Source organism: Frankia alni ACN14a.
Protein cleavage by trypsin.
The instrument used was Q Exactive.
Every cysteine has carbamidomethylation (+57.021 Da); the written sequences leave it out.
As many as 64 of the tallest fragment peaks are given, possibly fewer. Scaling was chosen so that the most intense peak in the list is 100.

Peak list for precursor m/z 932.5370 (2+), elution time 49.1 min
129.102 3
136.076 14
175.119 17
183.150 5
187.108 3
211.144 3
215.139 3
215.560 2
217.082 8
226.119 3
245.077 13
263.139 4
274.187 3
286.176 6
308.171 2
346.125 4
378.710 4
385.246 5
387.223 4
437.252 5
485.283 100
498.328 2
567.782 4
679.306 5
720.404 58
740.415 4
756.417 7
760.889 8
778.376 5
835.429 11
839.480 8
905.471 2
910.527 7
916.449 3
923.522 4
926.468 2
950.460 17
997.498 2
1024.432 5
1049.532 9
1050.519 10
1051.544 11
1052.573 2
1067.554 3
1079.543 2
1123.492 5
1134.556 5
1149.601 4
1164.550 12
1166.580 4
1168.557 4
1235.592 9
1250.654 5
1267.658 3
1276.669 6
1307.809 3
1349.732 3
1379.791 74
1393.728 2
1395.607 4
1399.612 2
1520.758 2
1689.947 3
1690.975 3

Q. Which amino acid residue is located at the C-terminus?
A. The residue is arginine (R).

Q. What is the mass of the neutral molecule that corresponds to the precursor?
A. 1863.059 Da, the result of (m/z minus 1.00728) times 2.

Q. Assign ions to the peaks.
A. y(5) 485.283, b(13) 1379.791, y(1) 175.119, y(10)-17 1050.519, y(10)-18 1049.532, y(7) 756.417, b(3) 286.176, b(4) 385.246, y(12)-17 1250.654, prec-18^2+ 923.522, y(11)-17 1149.601, y(14)^2+ 740.415, y(12) 1267.658, y(10) 1067.554, y(13)-17 1349.732, b(17) 1689.947, b(2) 215.139, b(5) 498.328

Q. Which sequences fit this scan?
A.
  TLAVLVTVVPDRDPAAAR [firm, 99%]

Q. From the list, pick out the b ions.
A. b2, b3, b4, b5, b13 and b17.

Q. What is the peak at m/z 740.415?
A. The ion y(14)^2+ accounts for m/z 740.415: the last 14 residues (LVTVVPDRDPAAAR), charge 2+.